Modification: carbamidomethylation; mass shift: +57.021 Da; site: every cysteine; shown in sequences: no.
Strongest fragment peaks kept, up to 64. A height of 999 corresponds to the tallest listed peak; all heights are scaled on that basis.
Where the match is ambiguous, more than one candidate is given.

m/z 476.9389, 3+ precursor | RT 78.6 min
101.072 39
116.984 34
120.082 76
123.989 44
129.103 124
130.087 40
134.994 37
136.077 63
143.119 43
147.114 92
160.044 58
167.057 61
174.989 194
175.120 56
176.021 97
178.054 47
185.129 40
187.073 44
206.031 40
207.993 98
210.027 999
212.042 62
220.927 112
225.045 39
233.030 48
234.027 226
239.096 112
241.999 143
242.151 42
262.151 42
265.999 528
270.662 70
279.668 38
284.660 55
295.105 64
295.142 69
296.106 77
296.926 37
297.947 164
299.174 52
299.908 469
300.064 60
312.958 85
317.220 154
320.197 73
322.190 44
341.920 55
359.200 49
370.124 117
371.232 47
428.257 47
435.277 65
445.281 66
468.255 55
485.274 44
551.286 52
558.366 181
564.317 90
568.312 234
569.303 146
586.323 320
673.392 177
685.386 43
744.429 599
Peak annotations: y(1)+ +K = 147.114, y(3)+ +GL = 317.220, y(4)+ +Q = 445.281, y(5)+ +L = 558.366, y(6)+ +D = 673.392, y(7)+ +A = 744.429, b(3)+ +KEI = 371.232, b(4)+ +N = 485.274, b(5)+ +T = 586.323, b(6)+ +V = 685.386, y(1)-H2O+ = 129.103, y(1)-NH3+ = 130.087, y(4)-NH3+ = 428.257, b(5)-H2O+ = 568.312, b(5)-NH3+ = 569.303, b(5)-H2O++ = 284.660, internal LQG = 299.174, immonium Q = 101.072
Best candidate: KEINTVADLQGLK (0.99)
Modified residues: none; Theoretical neutral mass: 1427.7984 Da; Bond coverage: 9 of 12; Residues whose order the peaks leave open: K1-I3, G11-L12

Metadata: The digest was prepared with trypsin. Source instrument: Q Exactive.